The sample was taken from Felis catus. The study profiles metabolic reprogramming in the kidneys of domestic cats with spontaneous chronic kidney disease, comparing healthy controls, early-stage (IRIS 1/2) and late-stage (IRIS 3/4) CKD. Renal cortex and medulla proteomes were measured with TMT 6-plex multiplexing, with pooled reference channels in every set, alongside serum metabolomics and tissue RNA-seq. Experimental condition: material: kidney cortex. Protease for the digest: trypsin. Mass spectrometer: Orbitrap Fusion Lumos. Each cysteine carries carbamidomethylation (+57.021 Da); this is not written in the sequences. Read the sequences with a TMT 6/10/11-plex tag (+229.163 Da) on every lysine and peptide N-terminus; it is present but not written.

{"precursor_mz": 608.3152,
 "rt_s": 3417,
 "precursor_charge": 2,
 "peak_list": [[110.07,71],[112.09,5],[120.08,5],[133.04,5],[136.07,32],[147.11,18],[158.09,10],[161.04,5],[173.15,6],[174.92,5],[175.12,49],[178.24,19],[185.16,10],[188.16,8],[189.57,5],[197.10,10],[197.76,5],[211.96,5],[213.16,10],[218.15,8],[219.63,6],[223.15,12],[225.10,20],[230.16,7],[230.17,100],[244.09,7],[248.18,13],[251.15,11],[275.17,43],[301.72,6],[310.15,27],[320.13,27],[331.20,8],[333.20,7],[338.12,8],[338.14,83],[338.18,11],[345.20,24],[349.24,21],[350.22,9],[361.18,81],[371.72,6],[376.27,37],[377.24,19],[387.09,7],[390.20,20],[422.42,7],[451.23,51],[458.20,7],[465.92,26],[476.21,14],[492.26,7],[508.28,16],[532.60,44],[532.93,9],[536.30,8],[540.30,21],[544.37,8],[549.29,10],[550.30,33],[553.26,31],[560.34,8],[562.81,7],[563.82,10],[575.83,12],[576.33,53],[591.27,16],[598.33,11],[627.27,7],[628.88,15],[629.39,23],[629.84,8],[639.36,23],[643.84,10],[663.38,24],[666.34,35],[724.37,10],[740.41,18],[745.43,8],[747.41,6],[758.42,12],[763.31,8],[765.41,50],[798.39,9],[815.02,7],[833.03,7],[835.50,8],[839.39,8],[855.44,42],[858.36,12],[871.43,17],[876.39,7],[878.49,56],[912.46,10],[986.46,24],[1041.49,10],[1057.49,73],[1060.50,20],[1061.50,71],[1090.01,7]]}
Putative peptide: FYVTN[Deamidated]GER - 0.99
Formula: C52[13C]4H83N12[15N]O17 | Theoretical neutral mass: 1214.6134 Da | Mass error: +2.0 ppm | Share of listed intensity explained: 24% | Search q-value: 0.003 | Protein: C-type lectin domain-containing protein (MBL2, A0ABI7Z8N3) | Taxon: Felis catus | Neutral mass: 1214.616 Da
Marked peaks:
- cleaved tag, 230.17
- y3, 361.18
- y1, 175.12
- b5, 855.44
- Imm-Y, 136.07
- b3, 639.36
- a1, 349.24
- b2, 540.30
- b1, 377.24
- b4, 740.41
- y4, 476.21
- y1-NH3, 158.09
- b6, 912.46
- y7, 839.39
- y4-H2O, 458.20
- Imm-F, 120.08
- Imm-R-NH3, 112.09